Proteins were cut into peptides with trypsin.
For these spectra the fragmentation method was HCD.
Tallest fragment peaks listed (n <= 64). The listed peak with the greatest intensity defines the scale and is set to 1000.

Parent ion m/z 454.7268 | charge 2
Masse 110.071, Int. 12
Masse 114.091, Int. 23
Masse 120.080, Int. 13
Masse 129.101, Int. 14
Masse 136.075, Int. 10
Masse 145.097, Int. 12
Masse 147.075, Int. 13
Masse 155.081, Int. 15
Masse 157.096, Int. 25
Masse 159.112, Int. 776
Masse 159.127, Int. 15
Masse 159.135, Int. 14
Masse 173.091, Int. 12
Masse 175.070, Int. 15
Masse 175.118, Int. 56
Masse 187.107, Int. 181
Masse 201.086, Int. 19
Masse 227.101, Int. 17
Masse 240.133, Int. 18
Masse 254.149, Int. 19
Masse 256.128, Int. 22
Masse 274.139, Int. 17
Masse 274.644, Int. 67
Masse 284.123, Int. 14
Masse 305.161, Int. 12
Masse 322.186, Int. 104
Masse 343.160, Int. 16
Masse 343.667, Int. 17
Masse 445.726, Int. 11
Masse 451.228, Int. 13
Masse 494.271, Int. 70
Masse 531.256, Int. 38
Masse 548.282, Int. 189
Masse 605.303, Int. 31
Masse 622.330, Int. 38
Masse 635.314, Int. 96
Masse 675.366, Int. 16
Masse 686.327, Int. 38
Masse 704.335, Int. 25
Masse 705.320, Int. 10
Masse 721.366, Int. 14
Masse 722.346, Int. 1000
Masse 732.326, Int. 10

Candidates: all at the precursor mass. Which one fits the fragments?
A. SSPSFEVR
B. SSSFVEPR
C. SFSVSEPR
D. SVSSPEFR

D
Matched fragment ions of the b and y series: 2 for A, 2 for B, 1 for C and 9 for D.

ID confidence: secure
Ions assigned: 120.080 (Imm-F), 147.075 (SS-CO internal), 159.112 (a2), 175.070 (SS internal), 175.118 (y1), 187.107 (b2), 227.101 (PE internal), 256.128 (b3-H2O), 274.139 (b3), 274.644 (y4++), 305.161 (y2-NH3), 322.186 (y2), 343.160 (b4-H2O), 445.726 (p-H2O++), 451.228 (y3), 531.256 (y4-NH3), 548.282 (y4), 635.314 (y5), 704.335 (y6-H2O), 705.320 (y6-NH3), 722.346 (y6)